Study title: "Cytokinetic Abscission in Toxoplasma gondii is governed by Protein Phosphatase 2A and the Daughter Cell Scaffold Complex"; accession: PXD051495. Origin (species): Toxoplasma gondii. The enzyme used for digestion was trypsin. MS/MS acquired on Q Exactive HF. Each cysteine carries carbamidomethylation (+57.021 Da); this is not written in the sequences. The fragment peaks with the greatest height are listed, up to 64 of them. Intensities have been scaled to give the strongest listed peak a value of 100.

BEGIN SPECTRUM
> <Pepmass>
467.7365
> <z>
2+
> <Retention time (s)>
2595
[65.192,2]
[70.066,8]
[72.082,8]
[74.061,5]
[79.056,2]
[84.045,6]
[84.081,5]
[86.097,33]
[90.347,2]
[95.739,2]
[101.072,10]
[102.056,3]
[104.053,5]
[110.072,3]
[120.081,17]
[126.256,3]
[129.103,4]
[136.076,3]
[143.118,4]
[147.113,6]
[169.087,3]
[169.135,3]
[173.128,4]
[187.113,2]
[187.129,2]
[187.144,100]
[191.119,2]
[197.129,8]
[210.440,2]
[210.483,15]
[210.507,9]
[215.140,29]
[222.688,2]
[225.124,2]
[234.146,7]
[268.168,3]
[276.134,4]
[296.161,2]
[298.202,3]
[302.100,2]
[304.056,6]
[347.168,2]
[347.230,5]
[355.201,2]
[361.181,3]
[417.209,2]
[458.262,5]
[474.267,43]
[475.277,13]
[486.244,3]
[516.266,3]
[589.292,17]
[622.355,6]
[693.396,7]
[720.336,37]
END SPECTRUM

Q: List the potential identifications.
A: TLMDLRAD, probability 0.99

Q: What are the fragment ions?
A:
- 74.061: a1
- 86.097: imm. L/I
- 104.053: imm. M
- 187.144: a2
- 197.129: b2-H2O
- 215.140: b2
- 361.181: y3
- 417.209: y7^2
- 474.267: y4
- 589.292: y5
- 720.336: y6

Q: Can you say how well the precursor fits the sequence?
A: Since the calculated m/z is 467.7368, the error works out to -0.6 ppm.

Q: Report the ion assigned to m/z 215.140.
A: m/z 215.140 corresponds to b2, i.e. the first 2 residues (TL), charge 1+.

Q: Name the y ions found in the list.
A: y3, y4, y5, y6 and y7.

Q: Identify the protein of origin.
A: Proteasome subunit beta type 1, putative (TGME49_290005, S8F038), residues 352 to 359.